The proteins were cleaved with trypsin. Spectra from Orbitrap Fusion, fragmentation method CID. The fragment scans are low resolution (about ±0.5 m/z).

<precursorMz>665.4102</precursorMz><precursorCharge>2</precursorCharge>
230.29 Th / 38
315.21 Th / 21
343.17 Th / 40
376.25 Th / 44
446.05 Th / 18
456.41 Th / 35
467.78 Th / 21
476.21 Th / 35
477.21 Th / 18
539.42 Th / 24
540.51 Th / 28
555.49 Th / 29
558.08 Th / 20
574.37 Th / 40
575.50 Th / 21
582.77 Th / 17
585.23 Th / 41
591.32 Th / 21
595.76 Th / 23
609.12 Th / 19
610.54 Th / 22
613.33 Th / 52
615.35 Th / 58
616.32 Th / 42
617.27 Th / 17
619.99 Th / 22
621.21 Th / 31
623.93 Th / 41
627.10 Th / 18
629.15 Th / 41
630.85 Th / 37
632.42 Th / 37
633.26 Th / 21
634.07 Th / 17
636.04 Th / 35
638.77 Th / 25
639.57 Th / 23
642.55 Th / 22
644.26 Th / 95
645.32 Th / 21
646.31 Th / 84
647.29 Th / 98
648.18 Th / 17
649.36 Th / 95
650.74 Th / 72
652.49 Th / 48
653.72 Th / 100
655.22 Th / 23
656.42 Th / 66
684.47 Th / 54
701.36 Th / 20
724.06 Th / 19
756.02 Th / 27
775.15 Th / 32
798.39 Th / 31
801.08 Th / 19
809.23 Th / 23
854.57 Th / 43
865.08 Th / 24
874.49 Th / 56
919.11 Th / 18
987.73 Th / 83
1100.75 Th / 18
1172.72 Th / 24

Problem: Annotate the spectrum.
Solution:
y4: 476.21
y5 +K(ac): 646.31
y6 +E: 775.15
y7 +V: 874.49
y8 +I: 987.73
b1 +(tmt)-I: 343.17
b2 +I: 456.41
b3 +V: 555.49
b4 +E: 684.47
b5 +K(ac): 854.57
a1: 315.21
parent-H2O 2+: 656.42

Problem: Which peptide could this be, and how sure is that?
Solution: (tmt)-IIVEK(ac)PFGR, probability 95%

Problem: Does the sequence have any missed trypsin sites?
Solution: There are none.